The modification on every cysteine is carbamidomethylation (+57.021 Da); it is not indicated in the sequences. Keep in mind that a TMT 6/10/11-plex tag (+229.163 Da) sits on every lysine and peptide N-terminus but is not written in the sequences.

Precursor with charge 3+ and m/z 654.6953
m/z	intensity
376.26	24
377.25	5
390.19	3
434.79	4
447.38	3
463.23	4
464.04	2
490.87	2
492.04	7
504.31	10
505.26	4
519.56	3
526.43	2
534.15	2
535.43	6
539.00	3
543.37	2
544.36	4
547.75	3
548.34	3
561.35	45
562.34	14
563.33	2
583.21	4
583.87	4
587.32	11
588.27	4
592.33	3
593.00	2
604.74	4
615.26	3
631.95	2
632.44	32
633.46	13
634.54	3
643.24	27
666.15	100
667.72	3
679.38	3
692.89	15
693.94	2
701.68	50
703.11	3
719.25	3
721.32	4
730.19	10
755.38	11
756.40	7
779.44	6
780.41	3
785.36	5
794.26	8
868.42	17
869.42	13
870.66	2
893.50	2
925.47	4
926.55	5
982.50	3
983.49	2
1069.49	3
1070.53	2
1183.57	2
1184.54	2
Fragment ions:
666.15,b11(2+)
701.68,b12(2+)
561.35,y3
632.44,y4
376.26,y1
868.42,b6
562.34,y3 M+1
633.46,y4 M+1
755.38,b5
587.32,b3
504.31,y2
730.19,b13(2+)
756.40,b5 M+1
779.44,y5
377.25,y1 M+1
463.23,b7(2+)
588.27,b3 M+1
925.47,b7
544.36,y3-17
505.26,y2 M+1
547.75,y9(2+)
780.41,y5 M+1
982.50,b8
390.19,y5(2+)
1069.49,b9
592.33,b10(2+)
1183.57,b10
893.50,y6
983.49,b8 M+1
1070.53,b9 M+1
490.87,y7(2+)
1184.54,b10 M+1
543.37,y3-18
Best hit: EVEPALGGSNFAGQK
Est. probability: 99%
Mods: only the fixed ones; Chemical formula: C81[13C]8H142N20[15N]2O27; Bonds covered: 11 of 14; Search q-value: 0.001; Precursor neutral mass: 1961.064 Da; Stretches of unproven order: E1-E3, P4-A5

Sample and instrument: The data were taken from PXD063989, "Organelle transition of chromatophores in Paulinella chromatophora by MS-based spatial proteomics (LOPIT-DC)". Organism(s): Paulinella chromatophora. Sample details: material: cells; channels: 10 differential centrifugation fractions plus whole cell lysate. The digesting enzyme was trypsin. Precursors were fragmented using CID; instrument: Orbitrap Fusion Lumos. Fragment masses are of low resolution, good to about 0.5 m/z.